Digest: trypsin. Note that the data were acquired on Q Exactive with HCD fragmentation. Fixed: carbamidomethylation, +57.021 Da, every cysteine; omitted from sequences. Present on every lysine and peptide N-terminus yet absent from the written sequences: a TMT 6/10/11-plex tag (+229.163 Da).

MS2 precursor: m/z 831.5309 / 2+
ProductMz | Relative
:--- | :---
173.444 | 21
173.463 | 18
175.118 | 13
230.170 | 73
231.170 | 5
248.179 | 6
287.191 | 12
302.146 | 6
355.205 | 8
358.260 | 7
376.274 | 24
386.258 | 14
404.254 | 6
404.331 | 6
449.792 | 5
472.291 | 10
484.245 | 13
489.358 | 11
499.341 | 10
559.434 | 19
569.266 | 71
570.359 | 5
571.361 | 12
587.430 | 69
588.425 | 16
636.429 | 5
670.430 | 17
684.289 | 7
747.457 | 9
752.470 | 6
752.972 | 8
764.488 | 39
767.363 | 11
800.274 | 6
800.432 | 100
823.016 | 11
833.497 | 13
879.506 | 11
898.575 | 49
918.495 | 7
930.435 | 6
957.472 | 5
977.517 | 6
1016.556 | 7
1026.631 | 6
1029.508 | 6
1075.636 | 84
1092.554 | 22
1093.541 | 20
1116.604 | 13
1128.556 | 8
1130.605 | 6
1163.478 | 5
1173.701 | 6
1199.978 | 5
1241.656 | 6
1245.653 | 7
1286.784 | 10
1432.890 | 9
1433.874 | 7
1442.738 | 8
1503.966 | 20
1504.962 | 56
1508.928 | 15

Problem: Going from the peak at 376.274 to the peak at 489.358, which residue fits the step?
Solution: A difference of 113.084 is observed; it matches leucine or isoleucine (L/I), residue mass 113.084.

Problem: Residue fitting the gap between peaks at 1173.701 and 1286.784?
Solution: Here the gap is 113.083, a match for leucine or isoleucine (L/I) with its residue mass of 113.084.

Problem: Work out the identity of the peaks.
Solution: 230.17 -> tag ion | 376.27 -> y1 | 449.79 -> b4++ | 489.36 -> y2 | 559.43 -> a1 | 587.43 -> b1 | 636.43 -> y3 | 747.46 -> y4-NH3 | 764.49 -> y4 | 823.02 -> parent-NH3++ | 879.51 -> y5 | 898.58 -> b4 | 1026.63 -> b5 | 1075.64 -> y7 | 1173.70 -> b6 | 1286.78 -> b7

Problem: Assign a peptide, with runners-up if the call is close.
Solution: KPVDQFLK
Confidence: 99%
Likely also present: ELVVYPADEPM(+15.99)R/2 at m/z 832.43, with 175.12 -> y1 | 571.36 -> b3 | 670.43 -> b4 | 833.50 -> b5 | 1245.65 -> b9